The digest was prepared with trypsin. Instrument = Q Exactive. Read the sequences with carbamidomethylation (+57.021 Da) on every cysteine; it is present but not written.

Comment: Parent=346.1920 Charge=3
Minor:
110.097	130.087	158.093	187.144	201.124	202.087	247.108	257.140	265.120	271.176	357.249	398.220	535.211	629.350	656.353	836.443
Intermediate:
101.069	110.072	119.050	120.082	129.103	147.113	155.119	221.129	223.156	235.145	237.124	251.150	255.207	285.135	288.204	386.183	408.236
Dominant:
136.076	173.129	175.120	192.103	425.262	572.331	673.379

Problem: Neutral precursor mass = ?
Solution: 1035.554 Da, obtained as 3 × (m/z − 1.00728).

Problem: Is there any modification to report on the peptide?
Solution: No modification to report.

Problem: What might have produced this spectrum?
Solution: TVYTFHLR (99%)

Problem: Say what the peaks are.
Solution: 175.120 = y1; 288.204 = y2; 425.262 = y3; 572.331 = y4; 673.379 = y5; 836.443 = y6; 201.124 = b2; 158.093 = y1-NH3; 271.176 = y2-NH3; 408.236 = y3-NH3; 656.353 = y5-NH3; 173.129 = a2; 223.156 = internal-HL-CO; 237.124 = internal-YT-CO; 247.108 = internal-YT-H2O; 251.150 = internal-HL; 257.140 = internal-FH-CO; 265.120 = internal-YT; 285.135 = internal-FH; 386.183 = internal-TFH; 398.220 = internal-FHL; 110.072 = imm H; 120.082 = imm F; 136.076 = imm Y

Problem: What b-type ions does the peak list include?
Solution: b2.